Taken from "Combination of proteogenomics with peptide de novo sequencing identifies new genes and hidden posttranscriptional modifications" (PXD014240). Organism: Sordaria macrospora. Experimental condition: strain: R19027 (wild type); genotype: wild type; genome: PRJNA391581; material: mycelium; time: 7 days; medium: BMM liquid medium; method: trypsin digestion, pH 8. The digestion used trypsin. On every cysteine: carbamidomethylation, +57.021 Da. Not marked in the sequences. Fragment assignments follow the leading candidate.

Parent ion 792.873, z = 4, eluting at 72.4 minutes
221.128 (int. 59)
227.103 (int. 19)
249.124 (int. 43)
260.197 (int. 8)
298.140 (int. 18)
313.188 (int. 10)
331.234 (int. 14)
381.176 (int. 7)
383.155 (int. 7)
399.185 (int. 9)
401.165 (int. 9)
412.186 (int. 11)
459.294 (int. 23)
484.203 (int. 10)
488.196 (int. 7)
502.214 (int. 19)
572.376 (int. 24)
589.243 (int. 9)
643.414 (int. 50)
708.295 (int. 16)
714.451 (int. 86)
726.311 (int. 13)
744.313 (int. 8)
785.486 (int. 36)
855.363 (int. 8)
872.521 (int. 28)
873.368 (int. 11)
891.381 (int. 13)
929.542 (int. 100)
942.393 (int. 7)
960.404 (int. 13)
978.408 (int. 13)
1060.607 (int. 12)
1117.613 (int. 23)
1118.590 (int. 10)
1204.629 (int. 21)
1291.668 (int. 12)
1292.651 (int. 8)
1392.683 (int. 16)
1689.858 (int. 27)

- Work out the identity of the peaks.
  [(221.128, "a2"), (227.103, "int. PE"), (249.124, "b2"), (260.197, "y2"), (298.140, "int. PEA"), (313.188, "int. ALQ"), (331.234, "y3"), (399.185, "int. TPEA"), (401.165, "int. PSSE"), (412.186, "b3"), (459.294, "y4"), (502.214, "int. PSSET"), (572.376, "y5"), (643.414, "y6"), (714.451, "y7"), (726.311, "b7-H2O"), (744.313, "b7"), (785.486, "y8"), (872.521, "y9"), (891.381, "b8"), (929.542, "y10"), (960.404, "b9-H2O"), (1117.613, "y12"), (1204.629, "y13"), (1291.668, "y14"), (1689.858, "y18")]

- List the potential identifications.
  #1 TFYSSSAFSPSSETPEATSSGMGSAAALQALK [99%]